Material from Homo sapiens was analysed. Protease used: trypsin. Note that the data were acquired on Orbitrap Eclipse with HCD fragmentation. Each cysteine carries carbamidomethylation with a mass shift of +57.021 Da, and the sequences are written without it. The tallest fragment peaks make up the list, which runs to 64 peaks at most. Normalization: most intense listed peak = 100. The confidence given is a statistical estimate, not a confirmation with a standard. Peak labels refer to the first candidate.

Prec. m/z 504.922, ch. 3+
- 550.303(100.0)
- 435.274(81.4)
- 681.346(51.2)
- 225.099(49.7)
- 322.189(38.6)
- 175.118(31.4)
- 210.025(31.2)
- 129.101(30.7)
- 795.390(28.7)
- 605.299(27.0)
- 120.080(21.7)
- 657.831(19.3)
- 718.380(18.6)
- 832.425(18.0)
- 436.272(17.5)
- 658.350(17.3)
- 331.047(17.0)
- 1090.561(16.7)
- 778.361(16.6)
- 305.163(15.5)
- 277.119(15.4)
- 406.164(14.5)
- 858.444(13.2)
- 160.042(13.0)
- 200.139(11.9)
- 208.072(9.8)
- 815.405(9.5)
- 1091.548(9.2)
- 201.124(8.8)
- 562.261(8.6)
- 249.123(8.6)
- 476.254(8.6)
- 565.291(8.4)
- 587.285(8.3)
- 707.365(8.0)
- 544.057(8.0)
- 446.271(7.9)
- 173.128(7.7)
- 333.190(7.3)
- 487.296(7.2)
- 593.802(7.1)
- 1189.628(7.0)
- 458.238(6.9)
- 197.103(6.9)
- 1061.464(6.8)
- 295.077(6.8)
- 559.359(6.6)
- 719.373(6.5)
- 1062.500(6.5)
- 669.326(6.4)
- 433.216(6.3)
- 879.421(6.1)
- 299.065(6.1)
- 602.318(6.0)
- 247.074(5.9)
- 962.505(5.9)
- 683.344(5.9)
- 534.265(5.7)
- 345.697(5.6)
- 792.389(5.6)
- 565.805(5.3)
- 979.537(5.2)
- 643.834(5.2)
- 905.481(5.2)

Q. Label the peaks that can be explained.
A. {"imm F": 120.08, "y1+": 175.12, "b2+": 200.14, "int MD": 247.07, "int FE-CO": 249.12, "int FE": 277.12, "y2-NH3+": 305.16, "y2+": 322.19, "int FEE": 406.16, "y3+": 435.27, "b4-H2O+": 458.24, "b4+": 476.25, "y4+": 550.30, "b5-H2O+": 587.29, "b5+": 605.30, "y5+": 681.35, "b6+": 718.38, "y6-NH3+": 778.36, "y6+": 795.39, "b7-NH3+": 815.41, "b7+": 832.43, "b9-NH3+": 1061.46}

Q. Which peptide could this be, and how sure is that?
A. AKFEELNMDLFR
Probability: 0.99
Runners-up: none

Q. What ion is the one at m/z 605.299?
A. Peak at m/z 605.299, assigned b5+: the first 5 residues (AKFEE), charge 1+.

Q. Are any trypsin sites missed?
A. Missed sites: 1, after K2.